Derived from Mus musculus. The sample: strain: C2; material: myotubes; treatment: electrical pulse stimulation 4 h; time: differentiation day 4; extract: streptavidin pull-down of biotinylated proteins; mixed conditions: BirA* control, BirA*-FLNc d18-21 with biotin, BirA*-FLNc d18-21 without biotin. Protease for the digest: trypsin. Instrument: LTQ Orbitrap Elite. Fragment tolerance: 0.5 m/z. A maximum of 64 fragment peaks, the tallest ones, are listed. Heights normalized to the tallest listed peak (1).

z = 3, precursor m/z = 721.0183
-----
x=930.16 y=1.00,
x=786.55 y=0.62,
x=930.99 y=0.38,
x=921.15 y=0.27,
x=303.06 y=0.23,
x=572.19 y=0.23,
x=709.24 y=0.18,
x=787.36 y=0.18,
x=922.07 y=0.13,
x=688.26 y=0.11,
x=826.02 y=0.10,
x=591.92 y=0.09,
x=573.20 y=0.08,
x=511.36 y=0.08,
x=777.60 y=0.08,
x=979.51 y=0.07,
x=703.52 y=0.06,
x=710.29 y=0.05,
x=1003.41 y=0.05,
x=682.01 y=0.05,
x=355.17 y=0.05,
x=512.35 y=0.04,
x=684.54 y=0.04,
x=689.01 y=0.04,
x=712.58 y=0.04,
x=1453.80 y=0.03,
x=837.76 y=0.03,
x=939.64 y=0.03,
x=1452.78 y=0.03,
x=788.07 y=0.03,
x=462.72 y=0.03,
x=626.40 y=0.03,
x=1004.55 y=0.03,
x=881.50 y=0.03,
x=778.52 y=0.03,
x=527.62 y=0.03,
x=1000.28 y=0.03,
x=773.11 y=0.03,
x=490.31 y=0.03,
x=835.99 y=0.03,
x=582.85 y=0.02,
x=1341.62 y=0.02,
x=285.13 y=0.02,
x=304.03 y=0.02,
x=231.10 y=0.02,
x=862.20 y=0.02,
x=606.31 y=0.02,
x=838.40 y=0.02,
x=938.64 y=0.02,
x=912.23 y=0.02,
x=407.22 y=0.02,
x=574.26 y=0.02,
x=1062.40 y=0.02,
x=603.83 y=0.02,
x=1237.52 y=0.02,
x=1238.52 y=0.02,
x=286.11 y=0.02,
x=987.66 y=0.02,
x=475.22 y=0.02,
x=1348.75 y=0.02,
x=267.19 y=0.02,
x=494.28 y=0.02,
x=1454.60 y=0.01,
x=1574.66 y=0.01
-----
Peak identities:
303.06: y2 +QR
475.22: y4 +GD
572.19: y5 +P
709.24: y6 +H
355.17: y6 2+
462.72: y8 2+ +SK
591.92: y10 2+ +EE
826.02: y14 2+
1003.41: y17 2+ +KPE
511.36: b4
979.51: b8
490.31: b8 2+
1237.52: b10 +EE
1452.78: b12 +SK
930.16: b16 2+
582.85: y10-H2O 2+
881.50: y15-H2O 2+
786.55: b13-H2O 2+
921.15: b16-H2O 2+
573.20: y5 isotope
710.29: y6 isotope
1453.80: b12 isotope
First choice: RKPEPQQDEESKHPGDQR 0.99
Calculated monoisotopic mass: 2160.0308 Da | Intensity explained: 64% | Backbone bonds with an ion: 8 of 17 | Taxon: Mus musculus